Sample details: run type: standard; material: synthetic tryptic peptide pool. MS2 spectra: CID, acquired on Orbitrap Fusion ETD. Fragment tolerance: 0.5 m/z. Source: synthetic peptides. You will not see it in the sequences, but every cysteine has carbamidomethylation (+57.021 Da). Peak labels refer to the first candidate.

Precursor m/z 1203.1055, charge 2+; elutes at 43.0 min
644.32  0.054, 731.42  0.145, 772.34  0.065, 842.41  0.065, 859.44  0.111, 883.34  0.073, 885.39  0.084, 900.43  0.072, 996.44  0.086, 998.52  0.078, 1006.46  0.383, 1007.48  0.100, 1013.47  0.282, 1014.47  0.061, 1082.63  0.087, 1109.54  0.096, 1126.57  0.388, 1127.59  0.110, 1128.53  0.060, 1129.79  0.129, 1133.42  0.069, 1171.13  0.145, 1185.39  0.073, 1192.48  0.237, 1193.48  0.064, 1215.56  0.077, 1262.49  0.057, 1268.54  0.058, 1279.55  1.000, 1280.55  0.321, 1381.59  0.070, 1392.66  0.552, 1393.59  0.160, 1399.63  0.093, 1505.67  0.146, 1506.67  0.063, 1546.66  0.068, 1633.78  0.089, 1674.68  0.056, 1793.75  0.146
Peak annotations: 644.32 [y5] | 731.42 [y6 +S] | 859.44 [y7 +Q] | 1006.46 [y8 +M[Oxidation]] | 1192.48 [y9 +W] | 1279.55 [y10 +S] | 1392.66 [y11 +L] | 1505.67 [y12 +I] | 1633.78 [y13 +Q] | 1793.75 [y14 +C] | 1082.63 [y17^2+ +ELQ] | 772.34 [b6] | 900.43 [b7 +Q] | 1013.47 [b8 +I] | 1126.57 [b9 +L] | 1399.63 [b11 +SW] | 1546.66 [b12 +M[Oxidation]] | 1674.68 [b13 +Q] | 842.41 [y7-NH3] | 1262.49 [y10-NH3] | 883.34 [b7-NH3] | 996.44 [b8-NH3] | 1109.54 [b9-NH3] | 1381.59 [b11-H2O] | 1007.48 [y8 M+1] | 1014.47 [b8 M+1] | 1127.59 [b9 M+1] | 1193.48 [y9 M+1] | 1280.55 [y10 M+1] | 1393.59 [y11 M+1] | 1506.67 [y12 M+1]
Proposed peptide: IQELQCQILSWM[Oxidation]QSQQQIK
Posterior probability: 0.99
Other candidates: none found
Mods: oxidation on M12
Elemental formula: C103H169N29O33S2
Monoisotopic mass: 2404.1879 Da
Error: +3.6 ppm
Explained intensity: 87%
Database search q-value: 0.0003
Order taken from the database: I1-Q2, E3-Q5, Q15-K19